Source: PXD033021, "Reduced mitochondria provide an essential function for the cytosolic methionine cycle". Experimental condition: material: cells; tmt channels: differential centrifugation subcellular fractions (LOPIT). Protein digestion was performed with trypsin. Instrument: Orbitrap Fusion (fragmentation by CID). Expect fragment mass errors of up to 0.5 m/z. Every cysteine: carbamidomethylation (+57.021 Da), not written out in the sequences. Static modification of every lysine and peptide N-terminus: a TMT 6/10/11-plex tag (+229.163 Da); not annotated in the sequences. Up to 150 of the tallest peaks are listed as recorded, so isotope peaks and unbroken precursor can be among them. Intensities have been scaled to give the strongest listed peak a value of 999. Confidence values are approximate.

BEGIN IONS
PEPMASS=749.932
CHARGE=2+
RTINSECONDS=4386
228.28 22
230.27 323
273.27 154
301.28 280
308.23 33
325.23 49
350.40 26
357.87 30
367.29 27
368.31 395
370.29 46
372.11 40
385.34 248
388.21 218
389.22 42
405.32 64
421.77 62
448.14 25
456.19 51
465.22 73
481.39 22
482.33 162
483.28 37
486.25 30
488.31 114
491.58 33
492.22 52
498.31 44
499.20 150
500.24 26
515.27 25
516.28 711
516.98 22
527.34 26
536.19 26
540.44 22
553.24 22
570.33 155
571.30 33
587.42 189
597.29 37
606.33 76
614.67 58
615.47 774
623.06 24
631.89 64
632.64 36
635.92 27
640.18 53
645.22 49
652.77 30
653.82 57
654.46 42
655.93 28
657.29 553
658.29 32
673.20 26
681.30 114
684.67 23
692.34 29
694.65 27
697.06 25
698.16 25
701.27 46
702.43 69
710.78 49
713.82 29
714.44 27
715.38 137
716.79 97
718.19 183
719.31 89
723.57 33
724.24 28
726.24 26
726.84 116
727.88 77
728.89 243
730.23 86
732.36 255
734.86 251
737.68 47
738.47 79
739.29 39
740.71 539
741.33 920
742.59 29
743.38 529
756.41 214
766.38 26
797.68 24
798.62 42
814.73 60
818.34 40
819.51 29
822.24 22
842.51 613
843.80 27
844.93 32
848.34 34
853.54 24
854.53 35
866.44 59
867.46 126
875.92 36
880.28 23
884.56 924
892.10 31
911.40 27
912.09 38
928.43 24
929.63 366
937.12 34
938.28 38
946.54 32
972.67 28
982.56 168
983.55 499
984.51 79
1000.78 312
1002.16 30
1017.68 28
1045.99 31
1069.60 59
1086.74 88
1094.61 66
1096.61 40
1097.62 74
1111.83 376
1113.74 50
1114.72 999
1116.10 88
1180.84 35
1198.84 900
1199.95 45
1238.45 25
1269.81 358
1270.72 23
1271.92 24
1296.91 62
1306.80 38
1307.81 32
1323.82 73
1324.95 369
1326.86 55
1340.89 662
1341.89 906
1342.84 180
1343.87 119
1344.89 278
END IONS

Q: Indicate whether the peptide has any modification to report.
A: No, none.

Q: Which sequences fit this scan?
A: ASQVQVSANPLR
Reliability: 0.99

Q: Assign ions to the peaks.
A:
385.34 y3
570.33 y5
657.29 y6
756.41 y7
884.56 y8
983.55 y9
1111.83 y10
1198.84 y11
301.28 b1
388.21 b2
516.28 b3
615.47 b4
743.38 b5
842.51 b6
929.63 b7
1000.78 b8
1114.72 b9
1324.95 b11
481.39 y4-H2O
482.33 y4-NH3
738.47 y7-H2O
867.46 y8-NH3
370.29 b2-H2O
498.31 b3-H2O
982.56 b8-H2O
1096.61 b9-H2O
1097.62 b9-NH3
1306.80 b11-H2O
273.27 a1
488.31 a3
587.42 a4
715.38 a5
1086.74 a9
499.20 y4 or b3-NH3
741.33 precursor-H2O 2+
389.22 b2 iso1
483.28 y4-NH3 iso1
571.30 y5 iso1
658.29 y6 iso1
739.29 y7-H2O iso1
984.51 y9 iso1
1199.95 y11 iso1